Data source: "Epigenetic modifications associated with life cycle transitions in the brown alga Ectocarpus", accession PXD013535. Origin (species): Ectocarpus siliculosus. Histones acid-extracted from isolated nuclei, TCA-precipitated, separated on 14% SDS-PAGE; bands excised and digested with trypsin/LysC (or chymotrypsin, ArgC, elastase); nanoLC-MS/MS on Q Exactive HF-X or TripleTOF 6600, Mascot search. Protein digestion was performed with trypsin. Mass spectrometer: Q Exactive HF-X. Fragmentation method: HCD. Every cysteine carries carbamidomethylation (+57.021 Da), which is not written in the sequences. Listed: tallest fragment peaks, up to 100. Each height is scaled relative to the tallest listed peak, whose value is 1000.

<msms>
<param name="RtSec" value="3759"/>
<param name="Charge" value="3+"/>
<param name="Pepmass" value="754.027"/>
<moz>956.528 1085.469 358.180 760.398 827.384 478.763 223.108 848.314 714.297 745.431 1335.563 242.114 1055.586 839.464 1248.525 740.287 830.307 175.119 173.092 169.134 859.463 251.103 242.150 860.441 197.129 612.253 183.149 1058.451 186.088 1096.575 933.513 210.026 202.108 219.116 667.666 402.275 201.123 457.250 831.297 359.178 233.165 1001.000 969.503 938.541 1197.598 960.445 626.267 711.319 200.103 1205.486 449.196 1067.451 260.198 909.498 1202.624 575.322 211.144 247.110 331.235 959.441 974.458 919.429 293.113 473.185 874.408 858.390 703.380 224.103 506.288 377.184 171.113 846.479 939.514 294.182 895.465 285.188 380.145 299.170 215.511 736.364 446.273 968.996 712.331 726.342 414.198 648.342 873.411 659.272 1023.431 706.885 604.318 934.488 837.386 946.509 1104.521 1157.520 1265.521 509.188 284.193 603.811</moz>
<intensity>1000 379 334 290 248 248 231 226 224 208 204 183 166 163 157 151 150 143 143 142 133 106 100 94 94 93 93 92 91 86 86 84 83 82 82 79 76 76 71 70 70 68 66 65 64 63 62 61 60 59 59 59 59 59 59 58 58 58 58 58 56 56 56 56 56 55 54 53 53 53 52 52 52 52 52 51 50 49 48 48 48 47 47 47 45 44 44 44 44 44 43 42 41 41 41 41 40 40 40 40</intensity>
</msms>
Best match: GQGCTDTGAPIM[Oxidation]VPVGQETLGR
Certainty: 99%
Other contenders: n/a
Modifications: oxidation on M12; Calculated mass: 2259.0624 Da; Share of listed intensity explained: 34%; Backbone bonds with an ion: 11 of 21; From protein: ATP synthase subunit beta (Esi_0327_0021, D7FXG1); Taxon: Ectocarpus siliculosus; Measured neutral mass: 2259.059 Da; Residues the ladder does not order: G1-Q2, G3-A9, P10-I11, T19-G21
Peak annotations:
  175.119 y(1)
  186.088 b(2)
  358.180 internal PIM[Oxidation]
  414.198 internal VGQE
  446.273 y(4)
  457.250 internal PIM[Oxidation]V
  478.763 y(9)²⁺
  575.322 y(5)
  703.380 y(6)
  706.885 y(13)²⁺
  760.398 y(7)
  830.307 b(9)-H2O
  831.297 b(9)-NH3
  848.314 b(9)
  859.463 y(8)
  956.528 y(9)
  1055.586 y(10)
  1058.451 b(11)
  1202.624 y(11)
  1205.486 b(12)